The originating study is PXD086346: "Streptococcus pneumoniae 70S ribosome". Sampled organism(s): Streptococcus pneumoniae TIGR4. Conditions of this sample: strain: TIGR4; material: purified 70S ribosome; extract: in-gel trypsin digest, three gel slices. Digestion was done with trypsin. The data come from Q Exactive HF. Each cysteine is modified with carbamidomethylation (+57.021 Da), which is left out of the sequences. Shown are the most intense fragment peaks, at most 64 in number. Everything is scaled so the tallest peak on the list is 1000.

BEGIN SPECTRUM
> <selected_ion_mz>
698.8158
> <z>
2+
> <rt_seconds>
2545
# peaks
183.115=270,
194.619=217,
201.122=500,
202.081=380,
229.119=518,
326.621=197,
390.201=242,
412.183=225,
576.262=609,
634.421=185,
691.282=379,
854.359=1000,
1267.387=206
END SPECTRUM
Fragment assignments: y3 +NEK at 390.201, y5 +AD at 576.262, y6 +D at 691.282, y7 +Y at 854.359, b2 +LD at 229.119, b4-18 at 412.183, a2 at 201.122, internal SN at 202.081
Proposed peptide: LDSNIYDADNEK
Confidence: good
Modified residues: none
Formula: C58H89N15O25
Error: +1.2 ppm
Bond coverage: 5 of 11
From protein: Transmembrane protein Vexp3 (vex3, A0A0H2UP51)
Protein positions: 183-194
Protein's organism: Streptococcus pneumoniae
Neutral mass: 1395.617 Da
Order not fixed by the main ion series: L1-D2, S3-I5, A8-D9, N10-K12